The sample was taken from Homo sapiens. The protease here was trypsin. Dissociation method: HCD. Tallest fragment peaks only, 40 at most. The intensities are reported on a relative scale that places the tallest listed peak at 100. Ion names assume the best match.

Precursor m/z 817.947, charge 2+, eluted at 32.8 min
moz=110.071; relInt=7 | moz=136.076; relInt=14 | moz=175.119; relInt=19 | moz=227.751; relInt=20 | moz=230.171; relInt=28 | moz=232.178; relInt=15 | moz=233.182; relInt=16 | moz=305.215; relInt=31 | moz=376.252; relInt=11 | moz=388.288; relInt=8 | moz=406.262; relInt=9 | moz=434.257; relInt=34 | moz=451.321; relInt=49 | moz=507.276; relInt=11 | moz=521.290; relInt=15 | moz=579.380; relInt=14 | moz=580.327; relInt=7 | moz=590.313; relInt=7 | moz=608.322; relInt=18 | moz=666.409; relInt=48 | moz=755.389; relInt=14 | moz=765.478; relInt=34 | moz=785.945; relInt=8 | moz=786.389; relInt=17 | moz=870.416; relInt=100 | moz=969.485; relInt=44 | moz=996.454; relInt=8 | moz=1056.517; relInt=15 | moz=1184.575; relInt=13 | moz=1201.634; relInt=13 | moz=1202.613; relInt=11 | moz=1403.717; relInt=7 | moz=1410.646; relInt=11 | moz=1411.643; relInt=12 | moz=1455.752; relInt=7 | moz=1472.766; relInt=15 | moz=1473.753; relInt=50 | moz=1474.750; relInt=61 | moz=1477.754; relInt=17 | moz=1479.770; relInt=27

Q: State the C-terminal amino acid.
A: Lysine (K).

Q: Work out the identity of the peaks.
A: 451.321 (y1), 579.380 (y2), 666.409 (y3), 765.478 (y4), 1201.634 (y8), 434.257 (b1), 521.290 (b2), 608.322 (b3), 755.389 (b4), 870.416 (b5), 969.485 (b6), 1056.517 (b7), 1184.575 (b8), 590.313 (b3-H2O), 406.262 (a1), 580.327 (a3), 305.215 (cleaved tag)

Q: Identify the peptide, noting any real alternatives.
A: [TMTpro]-ESSFDVSQK[TMTpro]
Match probability: 0.99

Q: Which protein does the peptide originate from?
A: Centriolar and ciliogenesis-associated protein HYLS1 (HYLS1, Q96M11), residues 145 to 153.

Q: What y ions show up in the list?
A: y1, y2, y3, y4 and y8.